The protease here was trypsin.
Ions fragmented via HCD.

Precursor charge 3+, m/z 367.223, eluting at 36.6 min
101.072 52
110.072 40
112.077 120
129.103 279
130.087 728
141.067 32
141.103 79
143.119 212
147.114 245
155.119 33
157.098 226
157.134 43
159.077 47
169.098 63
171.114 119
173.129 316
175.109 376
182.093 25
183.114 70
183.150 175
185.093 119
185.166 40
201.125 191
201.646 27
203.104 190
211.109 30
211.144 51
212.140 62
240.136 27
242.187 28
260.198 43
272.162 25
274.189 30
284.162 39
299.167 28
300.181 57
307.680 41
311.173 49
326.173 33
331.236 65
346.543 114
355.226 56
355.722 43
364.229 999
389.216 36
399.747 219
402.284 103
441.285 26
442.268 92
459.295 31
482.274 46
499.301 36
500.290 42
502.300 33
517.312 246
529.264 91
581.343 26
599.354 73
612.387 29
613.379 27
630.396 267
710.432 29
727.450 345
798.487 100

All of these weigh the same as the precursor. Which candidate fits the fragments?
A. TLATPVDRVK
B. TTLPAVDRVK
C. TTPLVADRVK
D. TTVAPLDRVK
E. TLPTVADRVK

D = TTVAPLDRVK. Matches (b and y ions) = 4 for A, 5 for B, 5 for C, 10 for D and 4 for E.

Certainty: very strong, 99%
Peak identities: 364.23 = y6++, 130.09 = y1-NH3, 175.11 = a2, 727.45 = y6, 173.13 = internal-TV-CO, 129.10 = y1-H2O, 630.40 = y5, 517.31 = y4, 147.11 = y1, 399.75 = y7++, 143.12 = internal-VA-CO, 201.13 = internal-TV, 203.10 = b2, 183.15 = internal-PL-CO, 185.09 = b2-H2O, 171.11 = internal-VA, 402.28 = y3, 798.49 = y7, 141.10 = internal-AP-CO, 183.11 = internal-TV-H2O, 169.10 = internal-AP, 355.23 = y6-H2O++, 211.14 = internal-PL, 482.27 = internal-PLDR, 500.29 = y4-NH3, 284.16 = b3-H2O, 499.30 = y4-H2O, 326.17 = internal-PLD, 612.39 = y5-H2O, 201.65 = y3++, 581.34 = internal-PLDRV, 272.16 = internal-TVA